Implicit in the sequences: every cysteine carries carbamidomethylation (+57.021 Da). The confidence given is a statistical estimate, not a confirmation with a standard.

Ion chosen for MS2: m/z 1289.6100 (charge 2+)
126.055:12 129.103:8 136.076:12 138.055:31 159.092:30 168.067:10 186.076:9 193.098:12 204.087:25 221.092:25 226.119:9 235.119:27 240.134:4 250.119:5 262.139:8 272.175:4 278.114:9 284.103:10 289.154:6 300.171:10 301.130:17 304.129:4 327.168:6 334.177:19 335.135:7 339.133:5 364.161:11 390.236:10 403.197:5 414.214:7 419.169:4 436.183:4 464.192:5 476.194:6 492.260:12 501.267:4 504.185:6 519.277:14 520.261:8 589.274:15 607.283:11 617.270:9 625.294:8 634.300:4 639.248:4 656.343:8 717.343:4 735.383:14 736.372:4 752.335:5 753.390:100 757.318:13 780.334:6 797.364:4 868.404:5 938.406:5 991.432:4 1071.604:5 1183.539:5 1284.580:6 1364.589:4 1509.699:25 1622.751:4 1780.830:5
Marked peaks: 262.139: y2; 390.236: y3; 519.277: y4; 656.343: y5; 753.390: y6; 868.404: y7; 1183.539: y9; 1284.580: y10; 1509.699: y12; 1780.830: y15; 221.092: b2; 334.177: b3; 520.261: b4; 634.300: b5; 797.364: b6; 129.103: y1-H2O; 501.267: y4-H2O; 735.383: y6-H2O; 736.372: y6-NH3; 617.270: b5-NH3; 780.334: b6-NH3; 938.406: b8-NH3; 193.098: a2; 492.260: a4; 226.119: int PQ; 235.119: int PH; 250.119: int NY-CO; 272.175: int IW-CO; 278.114: int NY; 300.171: int IW; 301.130: int WN; 327.168: int PQT; 335.135: int NYG; 364.161: int PHE; 414.214: int IWN; 436.183: int NYGT; 464.192: int WNY; 607.283: int PHEKD; 757.318: int PQTWED; 136.076: immonium Y; 159.092: immonium W
Top candidate: GYIWNYGTLPQTWEDPHEKDK at M+1
Confidence: 0.90
Modifications: none; Chemical formula: C119H165N29O36; Protein match: Inorganic pyrophosphatase 2, mitochondrial (PPA2, Q9H2U2); Species: Homo sapiens; Precursor neutral mass: 2577.205 Da (M+1 peak); Order not shown by the fragments: G1-Y2, G7-L9, P10-Q11, W13-E14, D20-K21

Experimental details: Species of origin: Homo sapiens. Protein digestion was performed with trypsin. How were the ions fragmented? By HCD.